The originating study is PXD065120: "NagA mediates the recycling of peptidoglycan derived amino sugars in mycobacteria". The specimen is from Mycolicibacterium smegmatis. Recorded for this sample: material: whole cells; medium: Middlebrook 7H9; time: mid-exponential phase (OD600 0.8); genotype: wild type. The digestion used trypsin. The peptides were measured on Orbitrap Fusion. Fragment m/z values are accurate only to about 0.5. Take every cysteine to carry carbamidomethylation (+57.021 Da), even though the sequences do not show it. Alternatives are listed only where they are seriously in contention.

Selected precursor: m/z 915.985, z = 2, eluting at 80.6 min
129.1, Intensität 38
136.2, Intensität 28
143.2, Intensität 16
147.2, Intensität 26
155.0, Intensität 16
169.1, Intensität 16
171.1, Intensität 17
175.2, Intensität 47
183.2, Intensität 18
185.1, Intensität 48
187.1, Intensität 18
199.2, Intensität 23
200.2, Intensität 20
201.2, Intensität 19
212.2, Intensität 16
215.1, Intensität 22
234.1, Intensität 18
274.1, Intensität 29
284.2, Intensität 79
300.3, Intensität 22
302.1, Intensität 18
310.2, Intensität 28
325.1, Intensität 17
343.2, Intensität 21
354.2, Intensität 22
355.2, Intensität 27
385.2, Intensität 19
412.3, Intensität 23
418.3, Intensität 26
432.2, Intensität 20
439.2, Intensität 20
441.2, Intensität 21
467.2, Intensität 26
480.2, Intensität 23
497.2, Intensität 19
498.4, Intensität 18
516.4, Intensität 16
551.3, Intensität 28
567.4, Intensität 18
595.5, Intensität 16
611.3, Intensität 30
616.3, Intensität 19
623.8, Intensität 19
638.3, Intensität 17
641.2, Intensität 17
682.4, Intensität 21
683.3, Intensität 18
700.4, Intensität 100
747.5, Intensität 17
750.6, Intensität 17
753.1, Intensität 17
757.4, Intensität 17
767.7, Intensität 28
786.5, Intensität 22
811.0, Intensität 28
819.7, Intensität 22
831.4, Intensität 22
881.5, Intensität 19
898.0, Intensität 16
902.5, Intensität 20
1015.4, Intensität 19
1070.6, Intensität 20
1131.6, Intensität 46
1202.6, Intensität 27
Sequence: STLLTLAGGDAMPNAAISK, 0.99
Modified residues: none | Chemical formula: C78H135N21O27S | Monoisotopic mass: 1829.9557 Da | Intensity explained: 37% | Cleavages seen: 10 of 18 | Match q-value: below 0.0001
Peak annotations: 129.1 [y1-H2O] | 147.2 [y1] | 171.1 [b2-H2O] | 234.1 [y2] | 274.1 [a3] | 284.2 [b3-H2O] | 302.1 [b3] | 418.3 [y4] | 516.4 [b5] | 611.3 [b6-H2O] | 682.4 [b7-H2O or y7-H2O] | 700.4 [y7 or b7] | 757.4 [b8] | 786.5 [a9] | 831.4 [y8] | 902.5 [y9] | 1131.6 [y12] | 1202.6 [y13]